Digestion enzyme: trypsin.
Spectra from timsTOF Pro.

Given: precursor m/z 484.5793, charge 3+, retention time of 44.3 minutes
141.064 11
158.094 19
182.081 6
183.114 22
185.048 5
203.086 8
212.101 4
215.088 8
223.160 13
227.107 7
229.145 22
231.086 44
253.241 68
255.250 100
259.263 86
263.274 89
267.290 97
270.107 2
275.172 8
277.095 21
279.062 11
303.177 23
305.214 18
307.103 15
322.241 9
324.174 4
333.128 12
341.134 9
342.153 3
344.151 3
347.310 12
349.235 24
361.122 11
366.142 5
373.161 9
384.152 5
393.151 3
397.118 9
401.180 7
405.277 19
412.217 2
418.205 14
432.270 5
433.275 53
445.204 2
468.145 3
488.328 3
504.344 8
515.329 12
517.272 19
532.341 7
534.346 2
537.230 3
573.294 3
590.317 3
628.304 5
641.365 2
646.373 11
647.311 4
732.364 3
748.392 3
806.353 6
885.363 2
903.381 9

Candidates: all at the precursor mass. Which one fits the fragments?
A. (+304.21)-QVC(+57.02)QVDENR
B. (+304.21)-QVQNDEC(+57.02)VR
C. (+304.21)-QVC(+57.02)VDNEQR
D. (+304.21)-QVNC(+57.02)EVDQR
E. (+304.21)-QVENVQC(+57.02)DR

Pick D, (+304.21)-QVNC(+57.02)EVDQR.

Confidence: very high, 99%
Explained peaks: y(1)-NH3 = 158.094; y(2) = 303.177; intact tag = 305.214; y(3)-NH3 = 401.180; a(1) = 405.277; y(3) = 418.205; b(1) = 433.275; a(2) = 504.344; y(4) = 517.272; b(2) = 532.341; y(5)-H2O = 628.304; y(6) = 806.353